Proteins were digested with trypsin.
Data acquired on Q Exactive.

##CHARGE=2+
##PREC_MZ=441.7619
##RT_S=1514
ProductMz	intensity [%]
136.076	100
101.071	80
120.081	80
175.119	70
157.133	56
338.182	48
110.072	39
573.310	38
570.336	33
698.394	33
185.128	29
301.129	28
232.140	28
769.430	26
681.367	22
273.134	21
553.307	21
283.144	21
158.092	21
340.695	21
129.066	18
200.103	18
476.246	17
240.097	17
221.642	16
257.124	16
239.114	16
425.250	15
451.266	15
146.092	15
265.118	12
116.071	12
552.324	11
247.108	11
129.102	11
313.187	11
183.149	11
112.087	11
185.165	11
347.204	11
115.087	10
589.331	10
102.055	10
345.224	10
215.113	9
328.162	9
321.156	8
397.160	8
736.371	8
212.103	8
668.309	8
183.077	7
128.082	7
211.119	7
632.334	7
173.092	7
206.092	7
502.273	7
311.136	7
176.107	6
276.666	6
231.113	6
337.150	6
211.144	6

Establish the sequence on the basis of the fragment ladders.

Precursor record: m/z 441.7619 | charge 2+ | neutral mass 881.509 Da.

Reading from the C-terminal end, the y series starts at water plus a proton (19.018):
y1 175.119: +156.101 = R
y2 232.140: +57.021 = G
y3 345.224: +113.084 = L/I
y5 570.336: +225.112 = a gap, perhaps P + Q
y6 698.394: +128.058 = Q
y7 769.430: +71.036 = A
Interval from the last y ion to the full peptide (MH+): 113.09 = L/I

With a proton (1.007) as the starting point, the b ladder from the N-terminus reads:
b2 185.128: +184.121 = a gap, perhaps A + L/I
b3 313.187: +128.059 = Q

From these steps alone: LAQ[gap 225.112]LGR. L is written for L/I.

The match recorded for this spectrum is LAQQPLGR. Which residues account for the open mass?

225.112: QP, 225.111 by calculation
Whole peptide: calculated 881.508 Da, measured 881.509.

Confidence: very high, 99%
Annotated peaks: 101.071 (immonium Q) | 175.119 (y1) | 157.133 (a2) | 570.336 (y5) | 698.394 (y6) | 185.128 (b2) | 232.140 (y2) | 769.430 (y7) | 681.367 (y6-NH3) | 553.307 (y5-NH3) | 158.092 (y1-NH3) | 221.642 (y4++) | 425.250 (y4-NH3) | 313.187 (b3) | 112.087 (immonium R-NH3) | 345.224 (y3) | 215.113 (y2-NH3) | 328.162 (internal AQQ)